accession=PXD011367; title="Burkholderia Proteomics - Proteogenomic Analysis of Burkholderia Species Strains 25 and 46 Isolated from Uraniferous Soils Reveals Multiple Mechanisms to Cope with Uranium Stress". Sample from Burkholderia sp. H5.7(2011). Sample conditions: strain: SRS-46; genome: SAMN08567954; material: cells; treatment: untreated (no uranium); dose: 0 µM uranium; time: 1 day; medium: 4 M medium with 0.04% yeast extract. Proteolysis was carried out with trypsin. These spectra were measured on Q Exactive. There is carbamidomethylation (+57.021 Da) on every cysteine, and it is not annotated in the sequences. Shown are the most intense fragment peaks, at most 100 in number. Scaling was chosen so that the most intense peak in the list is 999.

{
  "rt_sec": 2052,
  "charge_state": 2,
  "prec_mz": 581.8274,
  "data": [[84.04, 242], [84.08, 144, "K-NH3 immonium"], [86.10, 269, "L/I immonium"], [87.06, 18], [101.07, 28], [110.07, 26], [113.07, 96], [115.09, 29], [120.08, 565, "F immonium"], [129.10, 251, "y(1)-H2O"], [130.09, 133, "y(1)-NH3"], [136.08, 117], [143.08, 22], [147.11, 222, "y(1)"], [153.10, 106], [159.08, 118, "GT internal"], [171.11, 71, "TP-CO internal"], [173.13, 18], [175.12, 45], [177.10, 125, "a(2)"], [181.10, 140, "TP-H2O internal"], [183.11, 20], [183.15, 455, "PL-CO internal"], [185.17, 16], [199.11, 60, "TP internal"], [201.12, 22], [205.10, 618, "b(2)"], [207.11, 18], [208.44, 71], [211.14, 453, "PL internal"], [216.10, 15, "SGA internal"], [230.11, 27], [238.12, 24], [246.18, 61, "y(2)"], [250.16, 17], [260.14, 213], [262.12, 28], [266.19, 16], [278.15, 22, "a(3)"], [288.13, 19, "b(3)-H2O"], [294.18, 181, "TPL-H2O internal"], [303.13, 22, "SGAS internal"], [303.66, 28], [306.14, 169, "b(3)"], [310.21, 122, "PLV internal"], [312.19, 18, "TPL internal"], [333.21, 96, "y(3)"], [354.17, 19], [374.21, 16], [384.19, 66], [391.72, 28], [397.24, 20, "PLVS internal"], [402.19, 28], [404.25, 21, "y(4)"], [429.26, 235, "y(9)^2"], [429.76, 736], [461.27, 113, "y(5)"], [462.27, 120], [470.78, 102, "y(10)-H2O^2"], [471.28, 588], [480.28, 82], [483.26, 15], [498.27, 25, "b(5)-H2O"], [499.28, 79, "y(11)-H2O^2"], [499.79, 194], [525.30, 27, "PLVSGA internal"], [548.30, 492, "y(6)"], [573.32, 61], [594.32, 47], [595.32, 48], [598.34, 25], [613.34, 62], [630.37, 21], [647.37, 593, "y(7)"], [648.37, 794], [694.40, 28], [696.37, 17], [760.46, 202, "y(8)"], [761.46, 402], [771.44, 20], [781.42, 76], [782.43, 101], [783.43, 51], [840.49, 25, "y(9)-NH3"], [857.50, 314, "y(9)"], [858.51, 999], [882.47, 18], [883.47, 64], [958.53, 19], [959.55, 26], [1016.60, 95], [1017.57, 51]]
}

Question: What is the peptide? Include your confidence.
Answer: FGTPLVSGASVK 99%

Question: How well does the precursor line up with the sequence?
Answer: A theoretical m/z of 581.8270 puts the error at +0.8 ppm.

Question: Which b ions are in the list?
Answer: b2 and b3.

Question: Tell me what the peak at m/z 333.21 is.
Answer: The annotation at m/z 333.21 is y(3), which stands for the last 3 residues (SVK), charge 1+.